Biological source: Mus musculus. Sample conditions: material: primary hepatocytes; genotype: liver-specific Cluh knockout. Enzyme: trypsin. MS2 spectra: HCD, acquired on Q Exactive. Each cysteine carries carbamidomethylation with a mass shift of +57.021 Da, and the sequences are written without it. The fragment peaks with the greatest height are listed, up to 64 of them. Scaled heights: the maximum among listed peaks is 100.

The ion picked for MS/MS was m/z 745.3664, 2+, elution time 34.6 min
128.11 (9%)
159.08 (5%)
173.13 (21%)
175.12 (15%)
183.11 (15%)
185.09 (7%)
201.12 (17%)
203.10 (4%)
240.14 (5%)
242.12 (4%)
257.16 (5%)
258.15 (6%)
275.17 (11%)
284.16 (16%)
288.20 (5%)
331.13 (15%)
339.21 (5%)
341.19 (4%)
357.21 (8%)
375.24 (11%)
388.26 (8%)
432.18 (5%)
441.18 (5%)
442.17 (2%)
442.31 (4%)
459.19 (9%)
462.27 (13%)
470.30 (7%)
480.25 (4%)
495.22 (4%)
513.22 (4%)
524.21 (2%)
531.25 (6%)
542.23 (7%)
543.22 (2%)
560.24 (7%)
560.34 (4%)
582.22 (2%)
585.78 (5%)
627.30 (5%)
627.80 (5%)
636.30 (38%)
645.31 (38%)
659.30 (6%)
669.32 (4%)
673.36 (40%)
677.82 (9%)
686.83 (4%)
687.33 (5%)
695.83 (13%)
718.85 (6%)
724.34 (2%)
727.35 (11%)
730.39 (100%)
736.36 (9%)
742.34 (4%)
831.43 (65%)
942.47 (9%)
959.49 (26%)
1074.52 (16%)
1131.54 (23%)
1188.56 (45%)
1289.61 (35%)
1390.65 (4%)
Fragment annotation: y1 +R at 175.12, y2 +I at 288.20, y3 +S at 375.24, y4 +S at 462.27, y6 +PN at 673.36, y7 +G at 730.39, y8 +T at 831.43, y9 +Q at 959.49, y9++ at 480.25, y10 +N[Deamidated] at 1074.52, y11 +G at 1131.54, y12 +G at 1188.56, y13 +T at 1289.61, y13++ at 645.31, y14 +T at 1390.65, y14++ at 695.83, b2 +VT at 201.12, b6 at 531.25, b7 +Q at 659.30, y9-NH3 at 942.47, y12-H2O++ at 585.78, y13-H2O++ at 636.30, y14-H2O++ at 686.83, b2-H2O at 183.11, b3-H2O at 284.16, b4-H2O at 341.19, b8-H2O at 742.34, a2 at 173.13, prec-H2O++ at 736.36, int(TG) at 159.08, int(TT-H2O) at 185.09, int(TT) at 203.10, int(TGGN[Deamidated]) at 331.13, y14-H2O++ M+1 at 687.33
Plausible peptides: {"VTTGGN[Deamidated]QTGPNSSIR": "99%"}
Chemical formula: C59H100N20O25
Explained intensity: 79%
Backbone bonds with an ion: 13 of 14
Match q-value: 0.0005
Protein: Mitochondrial antiviral-signaling protein (Mavs, Q8VCF0)
Position in protein: 372-386
Observed mass: 1488.718 Da
Residues the ladder does not order: P10-N11